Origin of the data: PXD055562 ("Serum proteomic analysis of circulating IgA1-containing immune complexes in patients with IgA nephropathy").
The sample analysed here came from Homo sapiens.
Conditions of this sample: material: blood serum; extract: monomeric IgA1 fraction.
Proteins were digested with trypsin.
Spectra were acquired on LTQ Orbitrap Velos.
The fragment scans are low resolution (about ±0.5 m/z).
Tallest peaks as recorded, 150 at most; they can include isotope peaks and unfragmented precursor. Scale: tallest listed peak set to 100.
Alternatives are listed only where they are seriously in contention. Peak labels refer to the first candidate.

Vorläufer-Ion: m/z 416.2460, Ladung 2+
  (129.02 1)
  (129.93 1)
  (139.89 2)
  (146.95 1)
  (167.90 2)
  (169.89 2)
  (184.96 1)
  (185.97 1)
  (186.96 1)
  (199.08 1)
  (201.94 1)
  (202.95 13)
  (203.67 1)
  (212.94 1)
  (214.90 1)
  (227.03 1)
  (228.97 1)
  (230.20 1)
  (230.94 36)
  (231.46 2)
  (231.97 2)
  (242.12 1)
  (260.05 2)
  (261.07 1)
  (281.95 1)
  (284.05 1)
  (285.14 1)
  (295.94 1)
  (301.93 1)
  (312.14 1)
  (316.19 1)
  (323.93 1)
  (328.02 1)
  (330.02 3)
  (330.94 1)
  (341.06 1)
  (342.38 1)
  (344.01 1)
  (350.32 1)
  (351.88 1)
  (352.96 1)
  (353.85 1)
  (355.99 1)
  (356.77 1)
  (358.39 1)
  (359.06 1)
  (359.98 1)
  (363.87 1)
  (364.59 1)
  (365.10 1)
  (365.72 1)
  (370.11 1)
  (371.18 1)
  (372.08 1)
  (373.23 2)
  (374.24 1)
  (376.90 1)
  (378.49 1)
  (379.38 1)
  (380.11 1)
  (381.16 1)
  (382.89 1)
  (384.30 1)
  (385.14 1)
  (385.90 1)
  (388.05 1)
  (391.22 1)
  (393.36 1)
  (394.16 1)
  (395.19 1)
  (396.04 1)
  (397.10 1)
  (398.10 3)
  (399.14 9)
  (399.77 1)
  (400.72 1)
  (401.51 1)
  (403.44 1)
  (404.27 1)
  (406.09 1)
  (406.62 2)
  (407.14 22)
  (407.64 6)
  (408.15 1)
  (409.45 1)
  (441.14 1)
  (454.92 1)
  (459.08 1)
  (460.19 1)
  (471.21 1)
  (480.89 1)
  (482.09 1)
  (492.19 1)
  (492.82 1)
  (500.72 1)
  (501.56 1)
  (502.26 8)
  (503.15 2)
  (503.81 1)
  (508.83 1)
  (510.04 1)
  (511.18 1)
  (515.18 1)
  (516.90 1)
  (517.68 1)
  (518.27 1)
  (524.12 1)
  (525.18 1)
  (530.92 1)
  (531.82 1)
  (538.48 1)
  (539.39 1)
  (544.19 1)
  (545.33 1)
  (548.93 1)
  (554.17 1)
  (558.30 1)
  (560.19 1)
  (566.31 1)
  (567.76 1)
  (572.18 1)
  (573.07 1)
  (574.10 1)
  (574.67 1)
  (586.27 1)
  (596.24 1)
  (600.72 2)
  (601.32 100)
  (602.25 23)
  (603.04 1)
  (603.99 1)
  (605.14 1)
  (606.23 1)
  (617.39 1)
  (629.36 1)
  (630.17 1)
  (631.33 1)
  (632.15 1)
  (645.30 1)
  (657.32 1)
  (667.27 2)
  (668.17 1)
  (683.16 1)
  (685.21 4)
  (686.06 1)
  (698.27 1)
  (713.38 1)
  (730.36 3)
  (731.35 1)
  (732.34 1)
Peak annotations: nothing assigned
Sequences that fit: none found
Neutral mass: 830.477 Da